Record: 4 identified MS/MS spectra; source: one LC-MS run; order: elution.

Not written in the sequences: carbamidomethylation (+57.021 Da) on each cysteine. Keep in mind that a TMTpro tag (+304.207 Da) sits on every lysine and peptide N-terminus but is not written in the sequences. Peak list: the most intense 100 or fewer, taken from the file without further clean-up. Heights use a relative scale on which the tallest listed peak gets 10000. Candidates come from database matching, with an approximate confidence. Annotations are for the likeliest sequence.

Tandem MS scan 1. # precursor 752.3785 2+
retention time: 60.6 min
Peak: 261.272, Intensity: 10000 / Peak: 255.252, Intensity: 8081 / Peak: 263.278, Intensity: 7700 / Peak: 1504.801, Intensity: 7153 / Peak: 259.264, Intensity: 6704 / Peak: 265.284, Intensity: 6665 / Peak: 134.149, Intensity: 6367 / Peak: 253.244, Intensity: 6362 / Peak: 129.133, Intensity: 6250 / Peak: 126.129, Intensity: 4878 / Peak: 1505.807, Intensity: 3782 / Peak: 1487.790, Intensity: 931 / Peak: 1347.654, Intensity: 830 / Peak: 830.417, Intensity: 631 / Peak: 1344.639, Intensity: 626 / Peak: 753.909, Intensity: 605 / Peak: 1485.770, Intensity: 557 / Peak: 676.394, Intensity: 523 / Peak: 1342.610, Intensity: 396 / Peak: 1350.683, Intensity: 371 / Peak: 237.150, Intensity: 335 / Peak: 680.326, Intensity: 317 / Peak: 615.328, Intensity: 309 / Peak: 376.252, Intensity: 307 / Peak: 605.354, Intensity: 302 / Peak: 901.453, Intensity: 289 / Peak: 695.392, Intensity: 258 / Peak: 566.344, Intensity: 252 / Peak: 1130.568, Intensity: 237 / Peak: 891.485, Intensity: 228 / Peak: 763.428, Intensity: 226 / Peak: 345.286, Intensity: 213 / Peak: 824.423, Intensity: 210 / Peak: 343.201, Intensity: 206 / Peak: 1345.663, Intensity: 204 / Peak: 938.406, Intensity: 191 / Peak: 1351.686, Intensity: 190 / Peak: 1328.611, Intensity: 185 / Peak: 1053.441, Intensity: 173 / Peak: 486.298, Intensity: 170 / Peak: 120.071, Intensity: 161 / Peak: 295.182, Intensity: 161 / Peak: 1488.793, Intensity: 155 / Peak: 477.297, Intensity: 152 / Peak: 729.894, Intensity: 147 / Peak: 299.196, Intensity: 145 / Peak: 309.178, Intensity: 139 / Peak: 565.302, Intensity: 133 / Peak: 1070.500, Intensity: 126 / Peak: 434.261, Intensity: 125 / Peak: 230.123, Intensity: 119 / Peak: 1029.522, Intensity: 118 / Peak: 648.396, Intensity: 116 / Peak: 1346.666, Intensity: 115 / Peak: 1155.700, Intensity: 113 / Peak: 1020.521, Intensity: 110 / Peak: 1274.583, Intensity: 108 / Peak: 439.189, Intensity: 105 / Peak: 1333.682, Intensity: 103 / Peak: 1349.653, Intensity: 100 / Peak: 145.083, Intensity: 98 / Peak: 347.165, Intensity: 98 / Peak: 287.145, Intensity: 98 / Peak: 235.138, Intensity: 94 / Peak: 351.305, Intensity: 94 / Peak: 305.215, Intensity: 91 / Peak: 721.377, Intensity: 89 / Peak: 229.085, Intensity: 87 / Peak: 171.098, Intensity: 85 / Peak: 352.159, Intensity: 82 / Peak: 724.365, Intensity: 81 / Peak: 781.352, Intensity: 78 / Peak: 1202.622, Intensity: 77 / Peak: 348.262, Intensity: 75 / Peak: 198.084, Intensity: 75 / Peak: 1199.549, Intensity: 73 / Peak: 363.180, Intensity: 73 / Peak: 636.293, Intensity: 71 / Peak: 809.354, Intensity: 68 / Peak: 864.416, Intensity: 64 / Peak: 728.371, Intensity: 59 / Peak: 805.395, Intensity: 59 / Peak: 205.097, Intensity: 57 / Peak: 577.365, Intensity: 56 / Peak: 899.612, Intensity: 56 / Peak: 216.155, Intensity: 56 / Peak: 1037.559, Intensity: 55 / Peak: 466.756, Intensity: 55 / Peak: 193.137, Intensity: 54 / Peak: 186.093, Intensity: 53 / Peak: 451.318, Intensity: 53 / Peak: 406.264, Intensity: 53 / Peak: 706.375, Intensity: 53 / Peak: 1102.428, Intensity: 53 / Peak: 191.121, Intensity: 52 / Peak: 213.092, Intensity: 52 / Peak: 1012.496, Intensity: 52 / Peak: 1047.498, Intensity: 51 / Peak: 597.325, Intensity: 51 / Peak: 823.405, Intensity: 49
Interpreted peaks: 451.32 -> y1 +K; 566.34 -> y2 +D; 695.39 -> y3 +E; 824.42 -> y4 +E; 1070.50 -> y6 +MD; 434.26 -> b1 +E; 565.30 -> b2 +M; 680.33 -> b3 +D; 809.35 -> b4 +E; 938.41 -> b5 +E; 1053.44 -> b6 +D; 406.26 -> a1; 305.22 -> intact tag; 126.13 -> reporter ion; 129.13 -> reporter ion; 134.15 -> reporter ion
Assignment: EMDEEDK - 90%
Calculated mass: 1502.7420 Da | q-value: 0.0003 | Observed mass: 1502.742 Da

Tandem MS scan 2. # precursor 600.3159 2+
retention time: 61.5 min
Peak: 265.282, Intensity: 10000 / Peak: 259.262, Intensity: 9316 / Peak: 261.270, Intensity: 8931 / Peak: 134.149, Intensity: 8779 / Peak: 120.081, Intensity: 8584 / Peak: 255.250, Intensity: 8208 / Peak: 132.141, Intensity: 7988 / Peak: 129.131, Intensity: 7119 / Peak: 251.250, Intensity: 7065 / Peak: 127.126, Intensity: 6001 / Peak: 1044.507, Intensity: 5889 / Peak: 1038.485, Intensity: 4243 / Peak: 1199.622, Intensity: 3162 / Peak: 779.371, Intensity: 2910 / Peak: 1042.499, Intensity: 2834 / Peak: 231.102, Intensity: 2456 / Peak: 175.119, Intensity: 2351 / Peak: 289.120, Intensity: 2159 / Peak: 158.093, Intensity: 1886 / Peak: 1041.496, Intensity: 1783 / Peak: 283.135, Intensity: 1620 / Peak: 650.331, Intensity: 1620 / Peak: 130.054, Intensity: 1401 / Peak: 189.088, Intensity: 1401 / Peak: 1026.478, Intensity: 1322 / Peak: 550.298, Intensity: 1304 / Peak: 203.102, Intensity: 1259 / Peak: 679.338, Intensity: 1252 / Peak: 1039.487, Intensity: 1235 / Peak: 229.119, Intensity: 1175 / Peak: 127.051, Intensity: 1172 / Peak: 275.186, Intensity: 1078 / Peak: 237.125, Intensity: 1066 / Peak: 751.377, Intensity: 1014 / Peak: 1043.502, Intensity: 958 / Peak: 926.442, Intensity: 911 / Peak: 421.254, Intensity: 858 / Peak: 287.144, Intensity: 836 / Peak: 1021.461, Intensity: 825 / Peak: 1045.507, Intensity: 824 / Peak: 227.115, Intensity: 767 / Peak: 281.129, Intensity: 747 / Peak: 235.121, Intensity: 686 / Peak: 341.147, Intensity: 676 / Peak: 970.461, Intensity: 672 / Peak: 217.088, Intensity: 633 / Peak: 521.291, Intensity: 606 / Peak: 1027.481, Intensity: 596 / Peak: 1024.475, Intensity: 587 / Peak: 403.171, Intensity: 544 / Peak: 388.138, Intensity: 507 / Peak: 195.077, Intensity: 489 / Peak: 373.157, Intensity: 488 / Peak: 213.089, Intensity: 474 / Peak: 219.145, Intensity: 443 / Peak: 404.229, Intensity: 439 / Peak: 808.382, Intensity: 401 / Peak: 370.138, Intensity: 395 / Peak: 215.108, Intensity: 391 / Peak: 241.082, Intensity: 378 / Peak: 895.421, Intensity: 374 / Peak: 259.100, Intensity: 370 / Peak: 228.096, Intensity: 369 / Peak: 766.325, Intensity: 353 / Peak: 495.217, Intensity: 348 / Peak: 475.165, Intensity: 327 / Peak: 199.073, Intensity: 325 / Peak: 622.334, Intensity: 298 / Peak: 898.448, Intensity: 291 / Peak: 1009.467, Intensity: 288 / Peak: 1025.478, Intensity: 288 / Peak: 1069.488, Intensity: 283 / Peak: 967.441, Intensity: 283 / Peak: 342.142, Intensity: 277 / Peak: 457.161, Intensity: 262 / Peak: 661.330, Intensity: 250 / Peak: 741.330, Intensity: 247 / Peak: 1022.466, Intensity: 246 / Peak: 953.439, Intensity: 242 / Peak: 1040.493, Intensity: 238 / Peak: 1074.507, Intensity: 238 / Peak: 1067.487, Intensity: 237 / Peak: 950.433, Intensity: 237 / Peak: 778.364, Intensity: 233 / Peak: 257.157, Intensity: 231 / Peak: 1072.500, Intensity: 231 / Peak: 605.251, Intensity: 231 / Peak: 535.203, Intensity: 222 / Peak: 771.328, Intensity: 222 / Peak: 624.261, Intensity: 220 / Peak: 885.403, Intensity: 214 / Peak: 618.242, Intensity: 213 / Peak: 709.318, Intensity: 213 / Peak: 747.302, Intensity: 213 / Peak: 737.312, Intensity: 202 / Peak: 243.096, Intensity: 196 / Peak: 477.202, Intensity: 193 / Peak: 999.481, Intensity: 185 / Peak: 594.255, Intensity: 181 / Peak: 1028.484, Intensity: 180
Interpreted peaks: 175.12 -> y1 +R; 421.25 -> y3 +FV; 550.30 -> y4 +E; 679.34 -> y5 +E; 808.38 -> y6 +E; 521.29 -> b2 +SE; 650.33 -> b3 +E; 779.37 -> b4 +E; 926.44 -> b5 +F; 158.09 -> y1-NH3; 257.16 -> y2-NH3; 404.23 -> y3-NH3; 661.33 -> y5-H2O; 622.33 -> a3; 751.38 -> a4; 898.45 -> a5; 1199.62 -> p; 120.08 -> immonium F; 127.13 -> reporter ion; 129.13 -> reporter ion; 132.14 -> reporter ion; 134.15 -> reporter ion
Assignment: SEEEFVR - 99%
Calculated mass: 1198.6155 Da | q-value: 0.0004 | Observed mass: 1198.617 Da

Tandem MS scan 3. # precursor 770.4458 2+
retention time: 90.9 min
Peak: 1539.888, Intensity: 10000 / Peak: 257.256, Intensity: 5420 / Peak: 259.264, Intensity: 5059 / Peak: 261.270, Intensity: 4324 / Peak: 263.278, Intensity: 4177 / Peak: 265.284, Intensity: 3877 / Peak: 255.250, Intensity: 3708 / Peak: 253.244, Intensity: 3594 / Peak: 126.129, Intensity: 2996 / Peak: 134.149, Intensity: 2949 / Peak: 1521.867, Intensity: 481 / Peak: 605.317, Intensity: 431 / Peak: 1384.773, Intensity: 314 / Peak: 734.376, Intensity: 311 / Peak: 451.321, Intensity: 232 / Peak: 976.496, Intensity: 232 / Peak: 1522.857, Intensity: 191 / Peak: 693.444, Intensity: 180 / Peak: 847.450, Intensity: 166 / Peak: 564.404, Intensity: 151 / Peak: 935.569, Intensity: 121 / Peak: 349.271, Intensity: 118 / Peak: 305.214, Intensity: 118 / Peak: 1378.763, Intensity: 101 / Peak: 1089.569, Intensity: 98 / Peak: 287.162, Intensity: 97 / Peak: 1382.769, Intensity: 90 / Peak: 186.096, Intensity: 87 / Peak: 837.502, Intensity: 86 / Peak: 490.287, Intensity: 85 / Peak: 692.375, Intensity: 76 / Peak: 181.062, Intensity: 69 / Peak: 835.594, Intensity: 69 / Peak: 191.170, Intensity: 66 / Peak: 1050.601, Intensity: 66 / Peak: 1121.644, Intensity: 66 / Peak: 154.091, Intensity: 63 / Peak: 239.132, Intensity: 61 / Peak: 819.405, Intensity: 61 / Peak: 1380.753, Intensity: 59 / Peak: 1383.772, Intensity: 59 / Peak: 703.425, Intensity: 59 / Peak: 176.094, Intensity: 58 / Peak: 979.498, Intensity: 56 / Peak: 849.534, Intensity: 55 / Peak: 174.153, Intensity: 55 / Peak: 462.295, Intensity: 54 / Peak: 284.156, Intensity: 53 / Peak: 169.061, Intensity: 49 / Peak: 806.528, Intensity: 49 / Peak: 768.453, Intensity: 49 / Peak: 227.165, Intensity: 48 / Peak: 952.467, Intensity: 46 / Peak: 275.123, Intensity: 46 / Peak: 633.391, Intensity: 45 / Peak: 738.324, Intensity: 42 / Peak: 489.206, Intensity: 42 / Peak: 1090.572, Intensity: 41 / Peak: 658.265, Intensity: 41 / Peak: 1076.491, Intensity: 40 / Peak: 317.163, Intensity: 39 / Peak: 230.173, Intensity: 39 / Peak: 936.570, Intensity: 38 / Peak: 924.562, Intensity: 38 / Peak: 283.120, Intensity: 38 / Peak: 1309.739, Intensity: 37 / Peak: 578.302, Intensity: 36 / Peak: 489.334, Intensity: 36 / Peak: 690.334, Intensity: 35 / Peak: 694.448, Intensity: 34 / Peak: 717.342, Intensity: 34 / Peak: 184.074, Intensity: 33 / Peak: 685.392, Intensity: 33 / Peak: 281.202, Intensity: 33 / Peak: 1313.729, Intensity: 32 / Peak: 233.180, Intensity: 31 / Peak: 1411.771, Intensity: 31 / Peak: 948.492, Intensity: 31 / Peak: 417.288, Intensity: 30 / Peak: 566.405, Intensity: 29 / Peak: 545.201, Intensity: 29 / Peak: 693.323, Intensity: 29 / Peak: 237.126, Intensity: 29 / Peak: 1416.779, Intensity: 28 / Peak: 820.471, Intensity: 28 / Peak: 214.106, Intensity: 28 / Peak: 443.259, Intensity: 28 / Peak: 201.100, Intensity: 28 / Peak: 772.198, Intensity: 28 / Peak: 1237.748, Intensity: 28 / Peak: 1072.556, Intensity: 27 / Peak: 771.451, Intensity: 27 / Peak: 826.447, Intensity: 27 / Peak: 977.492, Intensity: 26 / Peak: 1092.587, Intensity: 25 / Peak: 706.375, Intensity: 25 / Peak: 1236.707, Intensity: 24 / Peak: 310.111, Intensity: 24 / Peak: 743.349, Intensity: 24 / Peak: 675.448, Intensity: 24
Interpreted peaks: 451.32 -> y1 +K; 564.40 -> y2 +L; 693.44 -> y3 +E; 806.53 -> y4 +I; 935.57 -> y5 +E; 1050.60 -> y6 +D; 1121.64 -> y7 +A; 490.29 -> b2 +NA; 605.32 -> b3 +D; 734.38 -> b4 +E; 847.45 -> b5 +I; 976.50 -> b6 +E; 1089.57 -> b7 +L; 675.45 -> y3-H2O; 717.34 -> b4-NH3; 1072.56 -> b7-NH3; 462.30 -> a2; 706.38 -> a4; 948.49 -> a6; 1539.89 -> p; 305.21 -> intact tag; 126.13 -> reporter ion; 134.15 -> reporter ion; 694.45 -> y3 iso1; 936.57 -> y5 iso1; 977.49 -> b6 iso1; 1090.57 -> b7 iso1
Assignment: NADEIELK - 90%
Calculated mass: 1538.8801 Da | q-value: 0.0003 | Observed mass: 1538.877 Da

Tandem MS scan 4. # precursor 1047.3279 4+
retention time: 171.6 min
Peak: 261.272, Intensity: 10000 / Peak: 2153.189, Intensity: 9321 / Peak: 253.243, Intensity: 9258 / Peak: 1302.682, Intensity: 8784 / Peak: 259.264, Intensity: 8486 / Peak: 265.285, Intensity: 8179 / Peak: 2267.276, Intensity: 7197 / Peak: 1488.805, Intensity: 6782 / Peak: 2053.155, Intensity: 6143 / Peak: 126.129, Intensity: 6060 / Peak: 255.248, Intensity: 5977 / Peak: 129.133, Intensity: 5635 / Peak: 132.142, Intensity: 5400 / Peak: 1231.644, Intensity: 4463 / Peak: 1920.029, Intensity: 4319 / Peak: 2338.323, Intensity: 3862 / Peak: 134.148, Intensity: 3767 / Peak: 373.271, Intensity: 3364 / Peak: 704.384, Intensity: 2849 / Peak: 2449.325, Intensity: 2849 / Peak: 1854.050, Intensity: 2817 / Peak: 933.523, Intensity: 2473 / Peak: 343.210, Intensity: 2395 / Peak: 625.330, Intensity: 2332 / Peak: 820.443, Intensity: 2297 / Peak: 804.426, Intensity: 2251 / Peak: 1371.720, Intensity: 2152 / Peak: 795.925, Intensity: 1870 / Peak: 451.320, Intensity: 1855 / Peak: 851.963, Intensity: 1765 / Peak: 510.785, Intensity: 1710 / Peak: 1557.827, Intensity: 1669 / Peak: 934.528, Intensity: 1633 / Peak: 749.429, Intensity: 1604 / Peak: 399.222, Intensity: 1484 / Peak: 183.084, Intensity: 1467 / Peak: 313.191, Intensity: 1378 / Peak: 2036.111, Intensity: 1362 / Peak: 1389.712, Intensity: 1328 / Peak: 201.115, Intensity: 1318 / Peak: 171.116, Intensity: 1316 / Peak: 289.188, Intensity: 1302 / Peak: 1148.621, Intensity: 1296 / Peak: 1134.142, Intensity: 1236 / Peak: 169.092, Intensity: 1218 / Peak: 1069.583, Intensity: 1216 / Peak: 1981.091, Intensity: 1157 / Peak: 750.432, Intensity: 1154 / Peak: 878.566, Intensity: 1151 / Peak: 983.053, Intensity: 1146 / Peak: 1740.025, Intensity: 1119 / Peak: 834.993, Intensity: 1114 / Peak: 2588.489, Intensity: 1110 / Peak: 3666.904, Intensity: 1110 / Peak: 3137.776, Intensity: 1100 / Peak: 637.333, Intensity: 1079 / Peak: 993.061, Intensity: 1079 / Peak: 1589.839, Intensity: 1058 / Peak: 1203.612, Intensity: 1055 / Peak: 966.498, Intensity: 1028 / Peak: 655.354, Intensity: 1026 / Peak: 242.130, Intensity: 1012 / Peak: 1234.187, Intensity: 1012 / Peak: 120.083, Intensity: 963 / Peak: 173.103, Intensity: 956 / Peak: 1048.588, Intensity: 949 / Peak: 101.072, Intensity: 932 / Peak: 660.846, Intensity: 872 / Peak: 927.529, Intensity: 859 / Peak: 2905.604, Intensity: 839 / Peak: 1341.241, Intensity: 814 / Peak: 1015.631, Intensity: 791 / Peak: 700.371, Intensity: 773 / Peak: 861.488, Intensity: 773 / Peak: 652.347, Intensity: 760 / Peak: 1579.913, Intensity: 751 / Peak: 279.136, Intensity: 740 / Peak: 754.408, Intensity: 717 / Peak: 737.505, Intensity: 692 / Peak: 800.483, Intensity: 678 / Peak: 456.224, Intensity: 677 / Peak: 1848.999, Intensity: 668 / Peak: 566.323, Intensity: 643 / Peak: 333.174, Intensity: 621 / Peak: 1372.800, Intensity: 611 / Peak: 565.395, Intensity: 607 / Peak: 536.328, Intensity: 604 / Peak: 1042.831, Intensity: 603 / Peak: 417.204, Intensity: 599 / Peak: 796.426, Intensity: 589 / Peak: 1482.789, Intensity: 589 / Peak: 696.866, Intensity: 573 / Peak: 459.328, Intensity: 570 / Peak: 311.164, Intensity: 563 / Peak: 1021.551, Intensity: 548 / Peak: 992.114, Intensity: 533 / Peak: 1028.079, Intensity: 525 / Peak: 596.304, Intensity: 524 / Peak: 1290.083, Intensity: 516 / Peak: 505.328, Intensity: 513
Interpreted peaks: 451.32 -> y1 +K; 878.57 -> y5; 1015.63 -> y6 +H; 834.99 -> y13++; 1740.03 -> y14 +A; 1854.05 -> y15 +N; 927.53 -> y15++; 2053.16 -> y17 +AQ; 2267.28 -> y19 +IT; 1134.14 -> y19++; 2338.32 -> y20 +A; 505.33 -> b2 +SL; 820.44 -> b5 +EDA; 933.52 -> b6 +L; 1148.62 -> b8 +SQ; 1849.00 -> b15; 1920.03 -> b16 +A; 1579.91 -> y12-H2O; 861.49 -> y14-H2O++; 983.05 -> y16-NH3++; 2036.11 -> y17-NH3; 2449.33 -> y21-NH3; 1231.64 -> b9-H2O; 1302.68 -> b10-H2O; 1389.71 -> b11-H2O; 1488.81 -> b12-H2O; 1589.84 -> b13-H2O; 1042.83 -> p-H2O++++; 101.07 -> immonium Q; 126.13 -> reporter ion; 129.13 -> reporter ion; 132.14 -> reporter ion; 134.15 -> reporter ion; 934.53 -> b6 iso1
Assignment: SLEDALSQTASVTLQAITAQNAAVQAVNAHSNILK - 90%
Calculated mass: 4185.2890 Da | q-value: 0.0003 | Observed mass: 4185.282 Da

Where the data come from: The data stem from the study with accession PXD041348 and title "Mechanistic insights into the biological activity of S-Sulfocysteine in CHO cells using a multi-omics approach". This one is from Cricetulus griseus. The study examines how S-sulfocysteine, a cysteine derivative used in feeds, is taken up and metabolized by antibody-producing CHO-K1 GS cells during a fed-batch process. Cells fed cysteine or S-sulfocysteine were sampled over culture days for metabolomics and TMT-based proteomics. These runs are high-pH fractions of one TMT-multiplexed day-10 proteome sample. Recorded for this sample: run type: fraction series; strain: CHO-K1 GS; material: cells; extract: tryptic peptides, high pH reversed-phase fraction; fraction: fraction 1. The proteins had been digested by trypsin. Mass spectrometer: timsTOF Pro.